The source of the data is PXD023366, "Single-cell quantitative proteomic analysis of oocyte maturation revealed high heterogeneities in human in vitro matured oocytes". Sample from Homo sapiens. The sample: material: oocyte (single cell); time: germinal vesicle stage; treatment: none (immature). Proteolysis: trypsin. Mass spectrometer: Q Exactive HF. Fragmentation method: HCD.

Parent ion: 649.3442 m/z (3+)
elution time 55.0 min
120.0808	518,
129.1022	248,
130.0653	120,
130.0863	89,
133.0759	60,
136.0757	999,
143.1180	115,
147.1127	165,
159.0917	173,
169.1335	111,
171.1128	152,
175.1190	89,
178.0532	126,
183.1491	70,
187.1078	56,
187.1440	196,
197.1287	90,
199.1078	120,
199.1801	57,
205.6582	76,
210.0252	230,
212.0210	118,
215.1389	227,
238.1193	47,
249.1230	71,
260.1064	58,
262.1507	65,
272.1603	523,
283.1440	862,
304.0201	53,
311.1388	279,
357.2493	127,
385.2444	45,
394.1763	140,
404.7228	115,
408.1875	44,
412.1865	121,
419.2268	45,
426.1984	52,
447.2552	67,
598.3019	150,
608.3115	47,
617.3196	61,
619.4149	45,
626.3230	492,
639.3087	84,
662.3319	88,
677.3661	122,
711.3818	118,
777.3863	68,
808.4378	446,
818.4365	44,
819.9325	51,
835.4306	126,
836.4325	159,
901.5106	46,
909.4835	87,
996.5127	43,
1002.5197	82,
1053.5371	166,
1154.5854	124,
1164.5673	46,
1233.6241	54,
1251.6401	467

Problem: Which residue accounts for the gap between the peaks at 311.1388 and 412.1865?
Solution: The observed gap, 101.0477, agrees with the residue mass of threonine (T), 101.0477.

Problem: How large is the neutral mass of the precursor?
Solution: 1945.011 Da, found by subtracting 1.00728 from the m/z and multiplying the difference by 3.

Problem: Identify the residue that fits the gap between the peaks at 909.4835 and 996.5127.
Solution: The distance between the peaks is 87.0292, which fits the residue mass of serine (S), 87.0320.

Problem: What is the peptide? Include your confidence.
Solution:
* YFTLGLPTGSTPLGCYKK [very strong, 99%]

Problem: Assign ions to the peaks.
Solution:
136.0757  imm(Y)
283.1440  a2
272.1603  internal-TLG
120.0808  imm(F)
626.3230  y12^2
1251.6401  y12
808.4378  y7
311.1388  b2
129.1022  y1-H2O
215.1389  internal-TL
187.1440  internal-TL-CO
1053.5371  y10
147.1127  y1
171.1128  internal-LG
598.3019  y5
394.1763  b3-H2O
1154.5854  y11
677.3661  b6-H2O
412.1865  b3
199.1078  internal-PT
711.3818  y6
143.1180  internal-LG-CO
404.7228  y7^2
197.1287  internal-TL-H2O
130.0863  y1-NH3
662.3319  internal-PLGCYK
909.4835  y8
249.1230  internal-FT
617.3196  y12-H2O^2
1233.6241  y12-H2O
385.2444  internal-TLGL
419.2268  internal-FTLG
818.4365  y16^2
996.5127  y9

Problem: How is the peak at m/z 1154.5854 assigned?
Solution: It is y11 at m/z 1154.5854: the last 11 residues (TGSTPLGCYKK), charge 1+.

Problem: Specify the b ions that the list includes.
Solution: b2 and b3.